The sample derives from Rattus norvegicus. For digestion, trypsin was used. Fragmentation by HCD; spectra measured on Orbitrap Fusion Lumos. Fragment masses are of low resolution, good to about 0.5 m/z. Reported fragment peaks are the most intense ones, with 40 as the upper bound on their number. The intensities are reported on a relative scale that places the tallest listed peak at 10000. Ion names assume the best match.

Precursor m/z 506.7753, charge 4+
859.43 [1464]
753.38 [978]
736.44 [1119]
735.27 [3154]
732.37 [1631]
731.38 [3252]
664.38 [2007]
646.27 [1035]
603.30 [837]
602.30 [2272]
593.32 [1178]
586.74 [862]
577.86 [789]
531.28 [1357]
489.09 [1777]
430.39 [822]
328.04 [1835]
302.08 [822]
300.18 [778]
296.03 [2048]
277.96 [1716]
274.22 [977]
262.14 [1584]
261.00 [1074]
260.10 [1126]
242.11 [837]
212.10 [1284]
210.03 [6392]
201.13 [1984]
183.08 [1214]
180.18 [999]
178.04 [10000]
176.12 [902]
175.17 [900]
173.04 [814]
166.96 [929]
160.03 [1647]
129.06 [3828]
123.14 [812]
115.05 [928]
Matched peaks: 175.17 is y1 +R | 274.22 is y2 +V | 531.28 is y5 +GSI | 602.30 is y6 +A | 731.38 is y7 +E | 859.43 is y8 +K | 430.39 is y8++ | 586.74 is y11++ +EAL | 753.38 is b7 | 577.86 is y11-H2O++ | 735.27 is b7-H2O | 201.13 is a2 | 302.08 is a3 | 603.30 is y6 M+1 | 732.37 is y7 M+1 | 736.44 is b7-H2O M+1
Hits:
1. EVTH(+57.02)SAAVEALKEAGSIVR (0.50)
2. (+57.02)-EVTHSAAVEALKEAGSIVR (0.15)
3. something unlisted (0.35)
The doubt is over which residue is modified.
Observed mass: 2023.072 Da